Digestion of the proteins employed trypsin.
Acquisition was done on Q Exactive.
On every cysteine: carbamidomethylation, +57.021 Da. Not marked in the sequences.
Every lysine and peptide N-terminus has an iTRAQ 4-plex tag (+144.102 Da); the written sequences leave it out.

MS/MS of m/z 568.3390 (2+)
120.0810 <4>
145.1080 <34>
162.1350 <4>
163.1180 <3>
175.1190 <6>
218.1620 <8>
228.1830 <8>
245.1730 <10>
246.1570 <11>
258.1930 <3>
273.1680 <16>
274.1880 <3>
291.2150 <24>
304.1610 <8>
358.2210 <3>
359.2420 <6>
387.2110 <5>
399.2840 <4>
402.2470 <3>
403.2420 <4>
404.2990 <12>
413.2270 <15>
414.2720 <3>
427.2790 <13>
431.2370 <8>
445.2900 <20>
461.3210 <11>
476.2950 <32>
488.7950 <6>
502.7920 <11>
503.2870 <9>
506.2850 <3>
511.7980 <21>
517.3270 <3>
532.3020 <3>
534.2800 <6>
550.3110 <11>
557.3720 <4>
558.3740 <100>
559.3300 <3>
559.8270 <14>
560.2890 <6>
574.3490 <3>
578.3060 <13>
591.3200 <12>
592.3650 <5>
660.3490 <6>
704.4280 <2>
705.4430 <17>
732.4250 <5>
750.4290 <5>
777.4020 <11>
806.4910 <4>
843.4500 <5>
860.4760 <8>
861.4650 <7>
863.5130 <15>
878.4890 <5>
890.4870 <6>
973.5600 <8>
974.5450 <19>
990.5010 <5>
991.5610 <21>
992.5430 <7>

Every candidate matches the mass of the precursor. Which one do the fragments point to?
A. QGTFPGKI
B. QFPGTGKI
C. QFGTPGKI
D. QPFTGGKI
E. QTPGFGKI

Option A. Count of matched b and y ions: 10 for A, 5 for B, 7 for C, 5 for D and 5 for E.

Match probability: 99%
Peaks accounted for:
120.0810: imm F
145.1080: whole tag
245.1730: a1
273.1680: b1
403.2420: a3
404.2990: y2
413.2270: b3-18
427.2790: int PGK
431.2370: b3
461.3210: y3
502.7920: b7^2
550.3110: a4
558.3740: y4
559.3300: parent-18^2
559.8270: parent-17^2
574.3490: int FPGK
578.3060: b4
705.4430: y5
806.4910: y6
863.5130: y7